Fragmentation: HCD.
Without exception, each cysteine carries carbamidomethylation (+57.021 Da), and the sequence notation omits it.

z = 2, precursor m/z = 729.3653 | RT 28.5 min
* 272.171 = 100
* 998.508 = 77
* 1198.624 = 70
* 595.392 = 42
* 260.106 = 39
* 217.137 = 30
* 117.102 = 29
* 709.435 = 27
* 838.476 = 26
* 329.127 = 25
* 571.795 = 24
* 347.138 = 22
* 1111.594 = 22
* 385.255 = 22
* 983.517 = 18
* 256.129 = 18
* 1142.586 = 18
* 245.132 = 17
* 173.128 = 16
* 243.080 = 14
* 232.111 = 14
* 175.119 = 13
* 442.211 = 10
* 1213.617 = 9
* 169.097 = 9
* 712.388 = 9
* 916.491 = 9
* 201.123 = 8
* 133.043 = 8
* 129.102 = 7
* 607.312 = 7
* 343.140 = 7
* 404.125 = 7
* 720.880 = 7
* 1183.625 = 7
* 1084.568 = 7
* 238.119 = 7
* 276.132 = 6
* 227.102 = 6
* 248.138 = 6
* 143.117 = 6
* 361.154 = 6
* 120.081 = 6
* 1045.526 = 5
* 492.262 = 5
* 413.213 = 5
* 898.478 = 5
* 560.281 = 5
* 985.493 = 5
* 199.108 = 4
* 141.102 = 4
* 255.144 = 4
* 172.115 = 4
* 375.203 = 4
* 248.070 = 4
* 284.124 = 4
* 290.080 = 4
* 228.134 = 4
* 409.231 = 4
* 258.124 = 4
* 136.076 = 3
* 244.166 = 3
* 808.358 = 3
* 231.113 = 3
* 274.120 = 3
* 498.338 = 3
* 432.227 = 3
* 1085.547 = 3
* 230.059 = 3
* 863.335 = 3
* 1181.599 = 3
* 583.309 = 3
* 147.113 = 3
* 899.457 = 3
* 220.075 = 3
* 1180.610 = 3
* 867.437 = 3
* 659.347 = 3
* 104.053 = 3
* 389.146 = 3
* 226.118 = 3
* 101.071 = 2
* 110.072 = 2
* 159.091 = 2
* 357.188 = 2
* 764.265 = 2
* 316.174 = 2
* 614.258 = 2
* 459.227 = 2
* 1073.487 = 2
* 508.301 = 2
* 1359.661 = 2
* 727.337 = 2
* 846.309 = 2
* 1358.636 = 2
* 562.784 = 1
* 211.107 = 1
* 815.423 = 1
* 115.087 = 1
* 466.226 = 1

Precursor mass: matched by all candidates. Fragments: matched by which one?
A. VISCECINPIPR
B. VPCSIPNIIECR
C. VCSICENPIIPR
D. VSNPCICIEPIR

Option C.

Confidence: 0.99
Marked peaks: immonium C(cam) (133.043), int SI-CO (173.128), y1 (175.119), int SI (201.123), int CS-CO (220.075), int CS-H2O (230.059), a2 (232.111), int CS (248.070), y2-NH3 (255.144), b2 (260.106), y2 (272.171), int IC (274.120), int CE (290.080), b3-H2O (329.127), int CSI-H2O (343.140), b3 (347.138), int CSI (361.154), y3 (385.255), int CEN (404.125), b4-H2O (442.211), y4 (498.338), y5 (595.392), y6 (709.435), y7 (838.476), b7-NH3 (846.309), b7 (863.335), y8 (998.508), y9 (1111.594), y10-H2O (1180.610), y10-NH3 (1181.599), y10 (1198.624)